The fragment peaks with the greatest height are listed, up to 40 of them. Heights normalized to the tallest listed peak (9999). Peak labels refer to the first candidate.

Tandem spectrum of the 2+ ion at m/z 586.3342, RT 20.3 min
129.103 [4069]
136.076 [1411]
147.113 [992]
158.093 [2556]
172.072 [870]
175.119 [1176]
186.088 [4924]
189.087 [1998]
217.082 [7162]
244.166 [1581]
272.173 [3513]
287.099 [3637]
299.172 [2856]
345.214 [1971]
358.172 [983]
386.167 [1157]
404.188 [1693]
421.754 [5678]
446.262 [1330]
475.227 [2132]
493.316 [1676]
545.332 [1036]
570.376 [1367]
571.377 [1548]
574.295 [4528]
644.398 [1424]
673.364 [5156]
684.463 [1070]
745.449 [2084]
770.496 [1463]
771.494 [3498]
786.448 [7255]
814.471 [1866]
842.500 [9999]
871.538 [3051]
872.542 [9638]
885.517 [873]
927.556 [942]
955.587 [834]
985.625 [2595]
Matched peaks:
  147.113 y1 +K
  345.214 y3 +PT
  446.262 y4 +T
  545.332 y5 +V
  644.398 y6 +V
  745.449 y7 +T
  842.500 y8 +P
  421.754 y8^2+
  955.587 y9 +I
  217.082 b2 +SE
  129.103 y1-H2O
  189.087 a2
Suggested sequence: SEIPTVVTPTK (0.99)
Modified residues: none | Formula: C52H90N12O18 | Theoretical neutral mass: 1170.6496 Da | Backbone bonds with an ion: 8 of 10 | From protein: Tetrahydromethanopterin S-methyltransferase subunit G (mtrG, Q6LWY8) | Neutral mass: 1170.654 Da | Residues the ladder does not order: S1-E2, P9-T10
Looks chimeric with: NAITSIGRIPK, charge 2, m/z 585.36; its peaks: b2 186.088, y2 244.166, b3 299.172, y5 570.376, y7 770.496, y8 871.538

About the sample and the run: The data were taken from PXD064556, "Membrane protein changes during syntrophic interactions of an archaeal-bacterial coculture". The study covers Nitratidesulfovibrio vulgaris str. Hildenborough and Methanococcus maripaludis S2. Recorded for this sample: treatment: monoculture; material: whole cells; medium: CCMA medium, anaerobic, 37 °C; time: stationary phase. The protein sample was treated with trypsin for digestion. Peptides were fragmented with HCD and the spectra were recorded on Orbitrap Exploris 480.